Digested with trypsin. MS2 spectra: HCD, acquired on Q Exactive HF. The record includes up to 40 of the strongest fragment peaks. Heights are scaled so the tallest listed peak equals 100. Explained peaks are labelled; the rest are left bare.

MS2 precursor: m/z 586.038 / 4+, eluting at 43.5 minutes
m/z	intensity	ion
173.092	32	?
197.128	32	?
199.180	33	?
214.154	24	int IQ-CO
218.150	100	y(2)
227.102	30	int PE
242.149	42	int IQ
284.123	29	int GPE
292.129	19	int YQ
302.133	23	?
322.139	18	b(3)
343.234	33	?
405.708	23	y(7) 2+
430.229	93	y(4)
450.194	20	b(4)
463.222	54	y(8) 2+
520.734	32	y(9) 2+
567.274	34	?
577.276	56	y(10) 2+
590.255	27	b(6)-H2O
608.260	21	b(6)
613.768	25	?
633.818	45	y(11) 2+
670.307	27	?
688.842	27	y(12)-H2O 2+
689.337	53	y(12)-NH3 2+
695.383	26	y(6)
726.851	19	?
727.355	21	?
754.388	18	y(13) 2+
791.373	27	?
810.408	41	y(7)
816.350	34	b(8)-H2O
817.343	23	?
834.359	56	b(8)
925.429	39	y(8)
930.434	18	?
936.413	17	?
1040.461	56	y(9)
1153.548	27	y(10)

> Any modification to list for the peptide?
The answer is yes: deamidation on N14.

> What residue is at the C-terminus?
Lysine, symbol K.

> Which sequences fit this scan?
TGYQTGPEIQILDN(deam)DKHPDAK
Est. probability: 99%

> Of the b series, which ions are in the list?
b3, b4, b6 and b8.

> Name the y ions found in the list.
y2, y4, y6, y7, y8, y9, y10, y11 and y13.